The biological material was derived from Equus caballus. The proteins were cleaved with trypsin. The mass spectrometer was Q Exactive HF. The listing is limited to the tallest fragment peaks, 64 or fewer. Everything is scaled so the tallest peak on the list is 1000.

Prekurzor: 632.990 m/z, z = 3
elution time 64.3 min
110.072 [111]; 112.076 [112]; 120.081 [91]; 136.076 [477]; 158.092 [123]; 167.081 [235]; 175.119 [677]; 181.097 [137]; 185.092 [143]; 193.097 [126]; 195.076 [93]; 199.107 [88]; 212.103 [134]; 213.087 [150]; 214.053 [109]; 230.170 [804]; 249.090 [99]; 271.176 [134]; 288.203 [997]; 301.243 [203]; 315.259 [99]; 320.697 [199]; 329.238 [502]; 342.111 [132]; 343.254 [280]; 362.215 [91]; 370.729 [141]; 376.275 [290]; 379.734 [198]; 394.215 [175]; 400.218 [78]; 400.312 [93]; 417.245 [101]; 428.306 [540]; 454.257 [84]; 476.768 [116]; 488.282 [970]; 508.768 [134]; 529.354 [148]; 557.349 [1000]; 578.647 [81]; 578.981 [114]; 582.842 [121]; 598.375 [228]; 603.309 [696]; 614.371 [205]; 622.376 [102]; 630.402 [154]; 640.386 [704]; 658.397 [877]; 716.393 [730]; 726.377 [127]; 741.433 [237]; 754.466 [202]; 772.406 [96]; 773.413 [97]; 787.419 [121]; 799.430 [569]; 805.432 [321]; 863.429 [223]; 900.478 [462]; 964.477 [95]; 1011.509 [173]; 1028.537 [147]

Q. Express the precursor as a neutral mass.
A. In daltons, 1895.948, from (m/z − 1.00728) × 3.

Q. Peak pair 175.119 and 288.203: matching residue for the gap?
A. Peak-to-peak difference 113.084; matches leucine or isoleucine (L/I), residue mass 113.084.

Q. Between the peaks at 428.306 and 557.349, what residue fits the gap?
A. The gap comes to 129.043. The residue that fits is glutamate (E), residue mass 129.043.

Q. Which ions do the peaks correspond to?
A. y(1)-NH3 (158.09), y(1) (175.12), cleaved tag (230.17), internal-TM(+15.99) (249.09), y(2)-NH3 (271.18), y(2) (288.20), a(1) (301.24), b(1) (329.24), y(3)-NH3 (400.22), a(2) (400.31), y(3) (417.25), b(2) (428.31), y(4) (488.28), a(3) (529.35), b(3) (557.35), y(5) (603.31), a(4) (630.40), b(4)-H2O (640.39), b(4) (658.40), y(6) (716.39), b(5)-CH4SO (741.43), b(5)-H2O (787.42), y(7)-CH4SO (799.43), b(5) (805.43), y(7) (863.43), y(8)-CH4SO (900.48), y(8) (964.48), y(9)-CH4SO (1028.54)

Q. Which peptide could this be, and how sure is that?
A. (+229.16)-VVETM(+15.99)QTM(+15.99)LDAEIR (0.99)

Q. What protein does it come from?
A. Myosin-2 (MYH2, Q8MJV1), residues 1595 to 1608 (shared; other genes: 1).

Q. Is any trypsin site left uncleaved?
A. None present.